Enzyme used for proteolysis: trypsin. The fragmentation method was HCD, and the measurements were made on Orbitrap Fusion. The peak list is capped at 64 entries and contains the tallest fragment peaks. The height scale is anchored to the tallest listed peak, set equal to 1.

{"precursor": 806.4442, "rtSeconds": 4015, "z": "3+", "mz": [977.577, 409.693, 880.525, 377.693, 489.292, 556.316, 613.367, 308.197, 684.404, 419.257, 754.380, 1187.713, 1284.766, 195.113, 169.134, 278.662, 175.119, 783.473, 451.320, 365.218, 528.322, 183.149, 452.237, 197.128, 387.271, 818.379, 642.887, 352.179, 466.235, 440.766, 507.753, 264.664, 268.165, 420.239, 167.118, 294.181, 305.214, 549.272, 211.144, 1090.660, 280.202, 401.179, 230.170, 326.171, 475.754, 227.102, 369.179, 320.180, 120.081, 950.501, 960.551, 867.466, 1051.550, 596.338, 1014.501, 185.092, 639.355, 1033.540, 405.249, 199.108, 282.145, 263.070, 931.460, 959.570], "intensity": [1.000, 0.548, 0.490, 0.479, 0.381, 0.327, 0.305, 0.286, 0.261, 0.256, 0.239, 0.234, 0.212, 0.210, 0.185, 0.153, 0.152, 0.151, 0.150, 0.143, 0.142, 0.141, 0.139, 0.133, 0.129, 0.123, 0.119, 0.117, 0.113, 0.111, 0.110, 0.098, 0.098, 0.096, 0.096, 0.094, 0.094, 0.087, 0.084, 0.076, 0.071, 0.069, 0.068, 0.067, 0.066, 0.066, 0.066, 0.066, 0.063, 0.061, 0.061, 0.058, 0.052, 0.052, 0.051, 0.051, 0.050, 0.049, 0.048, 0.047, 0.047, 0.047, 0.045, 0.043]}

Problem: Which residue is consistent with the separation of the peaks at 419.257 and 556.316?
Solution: The gap is 137.059, which matches histidine (H), residue mass 137.059.

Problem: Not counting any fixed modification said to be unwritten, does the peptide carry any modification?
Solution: Yes. Modification list: a TMTpro tag on the N-terminus and oxidation on M3.

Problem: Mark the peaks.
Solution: y1 (175.119), y3 (387.271), y5 (613.367), y6 (684.404), y7 (783.473), y8 (880.525), y8(2+) (440.766), y9 (977.577), y9(2+) (489.292), y10 (1090.660), y11 (1187.713), y12 (1284.766), y12(2+) (642.887), b1 (419.257), b2 (556.316), b2(2+) (278.662), b3(2+) (352.179), b4 (818.379), b4(2+) (409.693), b5 (931.460), b5(2+) (466.235), b13(2+) (867.466), y5-17 (596.338), y9-18 (959.570), y9-17 (960.551), b3-64 (639.355), b4-64 (754.380), b4-17(2+) (401.179), b6-18 (1014.501), b6-18(2+) (507.753), a2 (528.322), int(PP-28) (167.118), int(PV-28) (169.134), int(PL-28) (183.149), int(PP) (195.113), int(PV) (197.128), int(TP) (199.108), int(PL) (211.144), int(PE) (227.102), int(M(ox)D) (263.070), int(PVA) (268.165), int(PPV) (294.181), int(PPL) (308.197), int(PEV) (326.171), int(PPVA) (365.218), int(PPLP) (405.249), tag ion (305.214)

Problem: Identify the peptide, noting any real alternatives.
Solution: (tmtpro)-NHM(ox)DITTPPLPPVAPEVLR (99%)

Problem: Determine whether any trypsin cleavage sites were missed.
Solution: Missed sites: 0.